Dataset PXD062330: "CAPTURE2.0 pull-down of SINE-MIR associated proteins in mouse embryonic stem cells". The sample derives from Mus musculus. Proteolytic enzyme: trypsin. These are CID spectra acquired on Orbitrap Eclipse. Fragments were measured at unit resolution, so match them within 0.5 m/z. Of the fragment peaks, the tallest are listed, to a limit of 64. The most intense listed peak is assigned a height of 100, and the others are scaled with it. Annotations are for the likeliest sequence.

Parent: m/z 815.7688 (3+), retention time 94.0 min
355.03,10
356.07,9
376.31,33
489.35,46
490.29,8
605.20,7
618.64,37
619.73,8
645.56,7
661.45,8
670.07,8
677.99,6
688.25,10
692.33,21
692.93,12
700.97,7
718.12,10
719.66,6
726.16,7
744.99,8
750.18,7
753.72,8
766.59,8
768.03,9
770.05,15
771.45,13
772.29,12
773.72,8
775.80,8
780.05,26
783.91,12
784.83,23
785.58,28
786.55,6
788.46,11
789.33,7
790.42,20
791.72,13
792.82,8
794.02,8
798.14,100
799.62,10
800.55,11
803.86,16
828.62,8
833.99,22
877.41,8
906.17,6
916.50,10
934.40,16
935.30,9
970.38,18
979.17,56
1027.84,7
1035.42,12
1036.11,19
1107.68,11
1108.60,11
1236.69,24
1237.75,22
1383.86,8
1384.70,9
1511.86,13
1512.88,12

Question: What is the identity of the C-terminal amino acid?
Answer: K, that is, lysine.

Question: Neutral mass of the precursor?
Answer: The expression (m/z − 1.00728) × 3 evaluates to 2444.285 Da.

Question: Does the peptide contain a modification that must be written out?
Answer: Yes, report a TMT 6/10/11-plex tag on the N-terminus and a TMT 6/10/11-plex tag on K17.

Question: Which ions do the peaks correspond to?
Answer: 376.31 y1, 489.35 y2, 790.42 y5, 877.41 y6, 934.40 y7, 605.20 y9++, 670.07 y10++, 1107.68 b7, 1236.69 b8, 1383.86 b9, 692.33 b9++, 1511.86 b10, 784.83 b11++, 828.62 b12++, 979.17 b15++, 1035.42 b16++, 916.50 y7-H2O, 618.64 b8++ or y3, 935.30 y7 isotope, 1237.75 b8 isotope, 1384.70 b9 isotope, 1512.88 b10 isotope

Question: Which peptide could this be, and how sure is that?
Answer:
- (tmt)-LFLDFLEEFQGSDGEIK(tmt) [confident]

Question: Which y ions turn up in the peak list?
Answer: y1, y2, y5, y6, y7, y9 and y10.

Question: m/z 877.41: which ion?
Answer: The identity of the m/z 877.41 peak is y6: the last 6 residues (SDGEIK), charge 1+.

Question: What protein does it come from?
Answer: DNA replication licensing factor MCM6 (Mcm6, P97311), residues 29 to 45.

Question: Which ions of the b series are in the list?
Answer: b7, b8, b9, b10, b11, b12, b15 and b16.